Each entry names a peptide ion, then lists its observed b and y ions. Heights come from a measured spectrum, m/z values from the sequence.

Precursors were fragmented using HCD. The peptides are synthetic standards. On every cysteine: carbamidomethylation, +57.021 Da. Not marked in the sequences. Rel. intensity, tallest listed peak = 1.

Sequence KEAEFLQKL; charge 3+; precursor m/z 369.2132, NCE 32
mz[132.1019]=0.452 <y1>
mz[258.1448]=0.645 <b2>
mz[260.1969]=1.000 <y2>
mz[329.1819]=0.507 <b3>
mz[388.2554]=0.294 <y3>
mz[458.2245]=0.429 <b4>
mz[501.3395]=0.221 <y4>
mz[605.2930]=0.284 <b5>

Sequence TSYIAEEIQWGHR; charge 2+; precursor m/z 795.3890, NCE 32
mz[175.1190]=0.142 <y1>
mz[189.0870]=0.088 <b2>
mz[312.1779]=0.059 <y2>
mz[352.1503]=0.332 <b3>
mz[369.1993]=0.177 <y3>
mz[398.7143]=0.004 <y6²⁺>
mz[463.2356]=0.005 <y7²⁺>
mz[465.2344]=0.077 <b4>
mz[527.7569]=0.021 <y8²⁺>
mz[536.2715]=0.033 <b5>
mz[555.2786]=0.231 <y4>
mz[563.2755]=0.078 <y9²⁺>
mz[619.8174]=0.058 <y10²⁺>
mz[665.3141]=0.031 <b6>
mz[683.3372]=0.265 <y5>
mz[701.3491]=0.046 <y11²⁺>
mz[744.8651]=0.019 <y12²⁺>
mz[794.3567]=0.029 <b7>
mz[796.4213]=0.269 <y6>
mz[907.4407]=0.035 <b8>
mz[925.4639]=0.305 <y7>
mz[1054.5065]=0.474 <y8>
mz[1125.5436]=1.000 <y9>
mz[1238.6277]=0.217 <y10>
mz[1401.6909]=0.053 <y11>
mz[1415.6591]=0.003 <b12>
mz[1488.7230]=0.003 <y12>

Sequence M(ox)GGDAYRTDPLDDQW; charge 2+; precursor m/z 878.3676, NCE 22
mz[205.0972]=0.170 <y1>
mz[333.1557]=0.226 <y2>
mz[377.1125]=0.123 <b4>
mz[448.1827]=0.119 <y3>
mz[563.2096]=0.101 <y4>
mz[611.2130]=0.120 <b6>
mz[654.7799]=0.142 <b12²⁺>
mz[712.2933]=0.338 <b13²⁺>
mz[767.3141]=0.342 <b7>
mz[773.3464]=0.587 <y6>
mz[776.3226]=1.000 <b14²⁺>
mz[868.3618]=0.187 <b8>
mz[983.3887]=0.854 <b9>
mz[1145.5222]=0.112 <y9>
mz[1193.5255]=0.390 <b11>
mz[1308.5525]=0.308 <b12>
mz[1423.5795]=0.209 <b13>
mz[1551.6381]=0.098 <b14>

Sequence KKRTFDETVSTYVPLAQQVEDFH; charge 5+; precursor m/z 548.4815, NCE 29
mz[129.1022]=0.176 <b2²⁺>
mz[156.0768]=0.950 <y1>
mz[303.1452]=0.298 <y2>
mz[418.1721]=0.148 <y3>
mz[451.7038]=0.026 <y7²⁺>
mz[503.7694]=0.116 <b8²⁺>
mz[543.7643]=0.030 <y9²⁺>
mz[547.2147]=0.420 <y4>
mz[551.6263]=0.044 <b14³⁺>
mz[553.3036]=0.228 <b9²⁺>
mz[592.2908]=0.982 <y10²⁺>
mz[596.8196]=0.139 <b10²⁺>
mz[641.8250]=0.080 <y11²⁺>
mz[646.2831]=0.249 <y5>
mz[647.3435]=0.624 <b11²⁺>
mz[728.8752]=1.000 <b12²⁺>
mz[774.3417]=0.083 <y6>
mz[778.4094]=0.358 <b13²⁺>
mz[883.4778]=0.034 <b15²⁺>
mz[902.4003]=0.038 <y7>
mz[918.9963]=0.042 <b16²⁺>
mz[973.4374]=0.156 <y8>
mz[1086.5215]=0.034 <y9>

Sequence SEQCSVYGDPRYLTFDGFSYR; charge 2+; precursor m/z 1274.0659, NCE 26
mz[175.1190]=0.015 <y1>
mz[345.1405]=0.006 <b3>
mz[505.1711]=0.020 <b4>
mz[592.2031]=0.012 <b5>
mz[629.3042]=0.189 <y5>
mz[691.2715]=0.048 <b6>
mz[761.3779]=1.000 <y12²⁺>
mz[854.3349]=0.031 <b7>
mz[911.3564]=0.006 <b8>
mz[1021.9839]=0.007 <y17²⁺>
mz[1026.3833]=0.195 <b9>
mz[1166.0286]=0.030 <y19²⁺>
mz[1442.6005]=0.009 <b12>
mz[1521.7485]=0.337 <y12>
mz[1918.8276]=0.076 <b16>

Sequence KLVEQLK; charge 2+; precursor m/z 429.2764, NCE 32
mz[147.1128]=0.238 <y1>
mz[242.1863]=0.096 <b2>
mz[260.1969]=0.166 <y2>
mz[341.2547]=0.042 <b3>
mz[388.2554]=0.146 <y3>
mz[517.2980]=0.293 <y4>
mz[598.3559]=0.069 <b5>
mz[616.3665]=1.000 <y5>
mz[711.4399]=0.050 <b6>
mz[729.4505]=0.974 <y6>

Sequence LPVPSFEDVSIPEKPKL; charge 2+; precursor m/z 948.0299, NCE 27
mz[132.1019]=0.005 <y1>
mz[211.1441]=0.718 <b2>
mz[260.1969]=0.069 <y2>
mz[310.2125]=0.338 <b3>
mz[357.2496]=0.551 <y3>
mz[407.2653]=0.040 <b4>
mz[485.3446]=0.136 <y4>
mz[494.2973]=0.018 <b5>
mz[614.3872]=0.013 <y5>
mz[641.3657]=0.035 <b6>
mz[701.3848]=0.031 <y12²⁺>
mz[711.4399]=0.905 <y6>
mz[744.9009]=0.022 <y13²⁺>
mz[770.4083]=0.044 <b7>
mz[793.4272]=1.000 <y14²⁺>
mz[818.4351]=0.015 <b15²⁺>
mz[824.5240]=0.064 <y7>
mz[842.9614]=0.102 <y15²⁺>
mz[882.4825]=0.069 <b16²⁺>
mz[885.4352]=0.071 <b8>
mz[891.4879]=0.135 <y16²⁺>
mz[911.5560]=0.158 <y8>
mz[984.5037]=0.055 <b9>
mz[1010.6245]=0.112 <y9>
mz[1071.5356]=0.068 <b10>
mz[1125.6514]=0.073 <y10>
mz[1184.6198]=0.144 <b11>
mz[1254.6940]=0.068 <y11>
mz[1401.7625]=0.046 <y12>
mz[1410.7151]=0.018 <b13>
mz[1488.7944]=0.051 <y13>
mz[1538.8101]=0.019 <b14>
mz[1585.8472]=0.406 <y14>
mz[1684.9156]=0.052 <y15>

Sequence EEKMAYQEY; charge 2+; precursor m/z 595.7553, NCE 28
mz[182.0812]=1.000 <y1>
mz[259.0925]=0.055 <b2>
mz[311.1237]=0.139 <y2>
mz[376.6678]=0.011 <b6²⁺>
mz[387.1874]=0.024 <b3>
mz[439.1823]=0.080 <y3>
mz[440.6971]=0.030 <b7²⁺>
mz[505.2184]=0.022 <b8²⁺>
mz[518.2279]=0.076 <b4>
mz[589.2650]=0.136 <b5>
mz[602.2457]=0.048 <y4>
mz[673.2828]=0.010 <y5>
mz[752.3284]=0.186 <b6>
mz[880.3869]=0.203 <b7>
mz[932.4182]=0.127 <y7>
mz[1009.4295]=0.176 <b8>
mz[1061.4608]=0.014 <y8>

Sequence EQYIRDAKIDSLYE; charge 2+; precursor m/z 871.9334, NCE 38
mz[148.0604]=0.364 <y1>
mz[258.1085]=0.978 <b2>
mz[311.1237]=0.930 <y2>
mz[421.1718]=0.331 <b3>
mz[502.7616]=0.052 <b8²⁺>
mz[559.3036]=0.200 <b9²⁺>
mz[616.8171]=0.171 <b10²⁺>
mz[660.3331]=0.149 <b11²⁺>
mz[690.3569]=0.239 <b5>
mz[805.3839]=0.800 <b6>
mz[876.4210]=0.636 <b7>
mz[1004.5160]=1.000 <b8>
mz[1117.6000]=0.179 <b9>
mz[1232.6270]=0.521 <b10>
mz[1319.6591]=0.141 <b11>
mz[1485.7584]=0.064 <y12>

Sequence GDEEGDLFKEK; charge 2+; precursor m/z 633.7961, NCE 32
mz[147.1128]=0.409 <y1>
mz[173.0557]=0.558 <b2>
mz[276.1554]=0.194 <y2>
mz[302.0983]=0.419 <b3>
mz[404.2504]=0.284 <y3>
mz[418.7292]=0.073 <y7²⁺>
mz[431.1409]=0.118 <b4>
mz[483.2505]=0.173 <y8²⁺>
mz[547.7719]=0.243 <y9²⁺>
mz[551.3188]=0.203 <y4>
mz[605.2853]=0.157 <y10²⁺>
mz[664.4028]=0.181 <y5>
mz[779.4298]=0.175 <y6>
mz[836.4512]=1.000 <y7>
mz[965.4938]=0.368 <y8>
mz[1094.5364]=0.208 <y9>
mz[1120.4794]=0.079 <b10>

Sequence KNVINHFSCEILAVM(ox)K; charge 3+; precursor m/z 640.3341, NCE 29
mz[147.1128]=1.000 <y1>
mz[294.1482]=0.983 <y2>
mz[342.2136]=0.113 <b3>
mz[353.7034]=0.768 <b6²⁺>
mz[393.2166]=0.500 <y3>
mz[427.2376]=0.471 <b7²⁺>
mz[464.2537]=0.745 <y4>
mz[470.7536]=0.326 <b8²⁺>
mz[490.2512]=0.142 <y8²⁺>
mz[550.7689]=0.179 <b9²⁺>
mz[569.3406]=0.254 <b5>
mz[577.3378]=0.841 <y5>
mz[607.3014]=0.282 <y10²⁺>
mz[615.2902]=0.954 <b10²⁺>
mz[671.8323]=0.953 <b11²⁺>
mz[675.8309]=0.134 <y11²⁺>
mz[690.4219]=0.423 <y6>
mz[706.3995]=0.988 <b6>
mz[728.3743]=0.508 <b12²⁺>
mz[732.8524]=0.230 <y12²⁺>
mz[763.8928]=0.695 <b13²⁺>
mz[789.3943]=0.331 <y13²⁺>
mz[813.4271]=0.288 <b14²⁺>
mz[819.4645]=0.139 <y7>
mz[838.9286]=0.276 <y14²⁺>
mz[886.9448]=0.205 <b15²⁺>
mz[895.9500]=0.806 <y15²⁺>
mz[940.4999]=0.125 <b8>
mz[979.4951]=0.312 <y8>
mz[1066.5271]=0.676 <y9>
mz[1213.5956]=0.232 <y10>
mz[1229.5731]=0.107 <b10>

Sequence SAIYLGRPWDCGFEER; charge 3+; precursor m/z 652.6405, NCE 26
mz[159.0764]=0.070 <b2>
mz[175.1190]=0.020 <y1>
mz[272.1605]=0.118 <b3>
mz[304.1616]=0.019 <y2>
mz[435.2238]=0.040 <b4>
mz[548.3079]=0.022 <b5>
mz[598.2455]=0.026 <y9²⁺>
mz[637.2940]=0.019 <y5>
mz[676.2960]=0.037 <y10²⁺>
mz[704.8068]=0.497 <y11²⁺>
mz[761.3488]=0.534 <y12²⁺>
mz[761.4304]=0.023 <b7>
mz[797.3246]=0.035 <y6>
mz[842.8805]=1.000 <y13²⁺>
mz[899.4225]=0.200 <y14²⁺>
mz[912.3516]=0.008 <y7>
mz[1195.4836]=0.009 <y9>

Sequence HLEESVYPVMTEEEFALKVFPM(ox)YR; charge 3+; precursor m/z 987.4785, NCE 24
mz[251.1503]=0.911 <b2>
mz[380.1928]=0.125 <b3>
mz[509.2354]=0.244 <b4>
mz[582.2704]=0.179 <y4>
mz[644.3495]=0.151 <y10²⁺>
mz[695.3359]=0.266 <b6>
mz[729.3389]=0.311 <y5>
mz[828.4073]=0.359 <y6>
mz[837.9135]=0.141 <y13²⁺>
mz[858.3992]=0.559 <b7>
mz[910.9060]=0.117 <b15²⁺>
mz[946.4246]=0.150 <b16²⁺>
mz[956.5023]=0.237 <y7>
mz[1052.0181]=0.850 <y17²⁺>
mz[1054.5204]=0.134 <b9>
mz[1116.5483]=0.240 <b19²⁺>
mz[1133.5498]=0.681 <y18²⁺>
mz[1183.0840]=0.257 <y19²⁺>
mz[1226.6000]=0.404 <y20²⁺>
mz[1287.6918]=0.161 <y10>
mz[1291.1213]=0.225 <y21²⁺>
mz[1355.6426]=1.000 <y22²⁺>
mz[1412.1846]=0.203 <y23²⁺>

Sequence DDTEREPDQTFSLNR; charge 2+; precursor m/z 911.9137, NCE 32
mz[175.1190]=0.218 <y1>
mz[231.0612]=0.035 <b2>
mz[289.1619]=0.040 <y2>
mz[332.1089]=0.053 <b3>
mz[402.2459]=0.032 <y3>
mz[461.1514]=0.015 <b4>
mz[489.2780]=0.063 <y4>
mz[539.2698]=0.013 <y9²⁺>
mz[594.2442]=0.027 <b10²⁺>
mz[617.2526]=0.082 <b5>
mz[636.3464]=0.049 <y5>
mz[681.8417]=0.214 <y11²⁺>
mz[711.2944]=0.015 <b12²⁺>
mz[737.3940]=0.056 <y6>
mz[746.2952]=0.101 <b6>
mz[796.8868]=1.000 <y13²⁺>
mz[843.3479]=0.049 <b7>
mz[854.4003]=0.579 <y14²⁺>
mz[865.4526]=0.479 <y7>
mz[958.3748]=0.341 <b8>
mz[980.4796]=0.022 <y8>
mz[1077.5323]=0.315 <y9>
mz[1086.4335]=0.030 <b9>
mz[1187.4811]=0.025 <b10>
mz[1206.5750]=0.077 <y10>
mz[1334.5496]=0.016 <b11>